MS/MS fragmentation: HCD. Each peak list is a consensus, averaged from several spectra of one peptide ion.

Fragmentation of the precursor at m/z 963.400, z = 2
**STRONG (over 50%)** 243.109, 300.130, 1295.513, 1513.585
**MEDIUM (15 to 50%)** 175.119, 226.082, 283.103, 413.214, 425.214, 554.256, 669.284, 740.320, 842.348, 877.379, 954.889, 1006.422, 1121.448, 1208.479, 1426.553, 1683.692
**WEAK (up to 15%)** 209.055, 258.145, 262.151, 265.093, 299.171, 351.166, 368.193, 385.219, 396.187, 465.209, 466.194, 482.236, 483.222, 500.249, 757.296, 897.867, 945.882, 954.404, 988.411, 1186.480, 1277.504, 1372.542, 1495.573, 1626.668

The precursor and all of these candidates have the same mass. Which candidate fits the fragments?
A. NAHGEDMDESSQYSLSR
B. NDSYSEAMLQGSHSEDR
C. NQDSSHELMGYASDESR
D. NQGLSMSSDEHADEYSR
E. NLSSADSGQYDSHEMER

Answer: D
Counting the matched b and y ions gives 2 for A, 1 for B, 6 for C, 23 for D and 1 for E.

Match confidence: firm, 99%
Peak identities: 175.12 = y1+; 226.08 = b2-NH3+; 243.11 = b2+; 258.15 = int GLS; 262.15 = y2+; 283.10 = b3-NH3+; 299.17 = int QGL; 300.13 = b3+; 385.22 = a4+; 396.19 = b4-NH3+; 413.21 = b4+; 425.21 = y3+; 482.24 = b5-H2O+; 483.22 = b5-NH3+; 500.25 = b5+; 554.26 = y4+; 669.28 = y5+; 740.32 = y6+; 757.30 = y13++; 842.35 = y15++; 877.38 = y7+; 897.87 = y16-NH3++; 954.89 = precursor-NH3++; 988.41 = y8-H2O+; 1006.42 = y8+; 1121.45 = y9+; 1186.48 = b11+; 1208.48 = y10+; 1277.50 = y11-H2O+; 1295.51 = y11+; 1372.54 = b13+; 1426.55 = y12+; 1495.57 = y13-H2O+; 1513.59 = y13+; 1626.67 = y14+; 1683.69 = y15+